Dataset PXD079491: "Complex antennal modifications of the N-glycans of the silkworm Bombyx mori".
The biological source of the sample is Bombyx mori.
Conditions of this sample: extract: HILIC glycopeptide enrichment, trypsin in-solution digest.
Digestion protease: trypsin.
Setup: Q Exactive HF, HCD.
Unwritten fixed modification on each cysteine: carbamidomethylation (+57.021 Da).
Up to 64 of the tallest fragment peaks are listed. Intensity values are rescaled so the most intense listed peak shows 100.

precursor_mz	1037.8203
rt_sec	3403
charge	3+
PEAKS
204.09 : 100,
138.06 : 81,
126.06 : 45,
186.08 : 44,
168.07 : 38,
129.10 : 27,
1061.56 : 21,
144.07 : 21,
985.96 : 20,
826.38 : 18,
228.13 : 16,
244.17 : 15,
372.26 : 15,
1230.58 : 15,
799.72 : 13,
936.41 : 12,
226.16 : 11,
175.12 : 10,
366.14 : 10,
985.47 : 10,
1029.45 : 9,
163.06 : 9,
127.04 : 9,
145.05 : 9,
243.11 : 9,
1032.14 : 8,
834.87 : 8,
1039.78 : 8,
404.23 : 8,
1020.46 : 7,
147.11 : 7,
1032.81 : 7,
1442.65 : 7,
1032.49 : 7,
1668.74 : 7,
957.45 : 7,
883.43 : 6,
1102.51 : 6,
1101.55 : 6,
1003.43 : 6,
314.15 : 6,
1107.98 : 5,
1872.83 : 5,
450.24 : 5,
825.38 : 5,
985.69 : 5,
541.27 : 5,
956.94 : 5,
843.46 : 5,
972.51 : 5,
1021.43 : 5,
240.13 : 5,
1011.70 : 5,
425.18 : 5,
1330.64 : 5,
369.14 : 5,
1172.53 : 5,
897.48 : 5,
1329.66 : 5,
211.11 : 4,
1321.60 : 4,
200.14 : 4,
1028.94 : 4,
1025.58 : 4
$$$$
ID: VQNQAVEKPAENDDDEVEEENVEEPKK [fairly confident]
Elemental formula: C128H203N35O55 | Calculated monoisotopic mass: 3110.4164 Da | Matched intensity: 18% | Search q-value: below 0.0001 | Protein: DNA-(apurinic or apyrimidinic site) endonuclease (101739740, A0A8R1WKP2) | Taxon: Bombyx mori
Fragment ions: 147.11 y1 | 372.26 y3 | 843.46 y7 | 972.51 y8 | 1101.55 y9 | 1230.58 y10 | 1329.66 y11 | 1107.98 y19 2+ | 1321.60 y23 2+ | 1442.65 y25 2+ | 228.13 b2 | 541.27 b5 | 897.48 b8 | 129.10 y1-H2O | 211.11 b2-NH3 | 200.14 a2 | 1032.14 precursor-NH3 3+